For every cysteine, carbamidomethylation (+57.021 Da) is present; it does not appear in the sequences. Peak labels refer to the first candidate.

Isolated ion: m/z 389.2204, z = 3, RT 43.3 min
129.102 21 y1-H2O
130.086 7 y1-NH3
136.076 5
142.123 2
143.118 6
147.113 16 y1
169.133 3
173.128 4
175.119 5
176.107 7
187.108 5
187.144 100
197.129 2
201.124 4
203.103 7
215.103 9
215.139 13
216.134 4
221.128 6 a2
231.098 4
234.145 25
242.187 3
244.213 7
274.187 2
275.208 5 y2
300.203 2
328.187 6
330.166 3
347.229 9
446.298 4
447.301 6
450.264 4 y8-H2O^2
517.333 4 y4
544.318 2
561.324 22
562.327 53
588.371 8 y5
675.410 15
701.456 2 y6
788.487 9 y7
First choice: FTESLAEIKK - 0.90
Modified residues: none | Molecular formula: C53H88N12O17 | Monoisotopic mass: 1164.6390 Da | Precursor mass error: +0.3 ppm | Matched intensity: 19% | Cleavages seen: 6 of 9 | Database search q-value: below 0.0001 | Residues whose order the peaks leave open: F1-E3, E7-I8
Further peaks fit a co-eluting peptide: TLDVLSK/2 at m/z 388.23, with b2 215.139, y2 234.145, b3 330.166, y3 347.229, y4 446.298, y5 561.324

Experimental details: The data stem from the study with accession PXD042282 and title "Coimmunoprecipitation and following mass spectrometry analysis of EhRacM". Sample source (organism): Entamoeba histolytica HM-1:IMSS. Sample details: strain: HM-1:IMSS; material: trophozoites; genotype: empty vector (pEhEx-HA mock); treatment: DSP crosslinking; medium: BIS medium; extract: anti-HA co-immunoprecipitation eluate. Peptides were produced with trypsin as the protease. Spectra were acquired on Orbitrap Fusion Lumos.